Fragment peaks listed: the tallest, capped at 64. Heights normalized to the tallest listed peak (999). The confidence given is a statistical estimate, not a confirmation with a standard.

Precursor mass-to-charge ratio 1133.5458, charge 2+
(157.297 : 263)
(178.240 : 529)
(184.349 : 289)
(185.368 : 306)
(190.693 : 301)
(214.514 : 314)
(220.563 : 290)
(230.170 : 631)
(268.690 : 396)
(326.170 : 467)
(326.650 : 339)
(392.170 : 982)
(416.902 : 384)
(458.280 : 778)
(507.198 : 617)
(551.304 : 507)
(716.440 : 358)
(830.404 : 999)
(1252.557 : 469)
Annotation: 392.170 y_3 | 507.198 y_4 | 1252.557 y_11 | 458.280 b_2 | 830.404 b_5 | 326.170 internal PID | 230.170 cleaved tag
Proposed peptide: (tmt)-LDQEDALLGSYPIDDGC(cam)R
How sure: strong, 90%
Other candidates: none close
Modifications: a TMT 6/10/11-plex tag on the N-terminus and carbamidomethylation on C17; Theoretical neutral mass: 2265.0786 Da; Explained intensity: 54%; Bonds covered: 5 of 17; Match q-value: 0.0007; Protein match: Tubulin folding cofactor B (TBCB, A0ABI7ZX21); Position in protein: 67-84; Organism: Felis catus

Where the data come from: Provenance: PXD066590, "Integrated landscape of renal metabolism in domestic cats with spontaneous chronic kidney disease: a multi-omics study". This sample is of Felis catus origin. Conditions of this sample: material: kidney cortex. Proteolysis: trypsin. The peptides were measured on Orbitrap Fusion Lumos.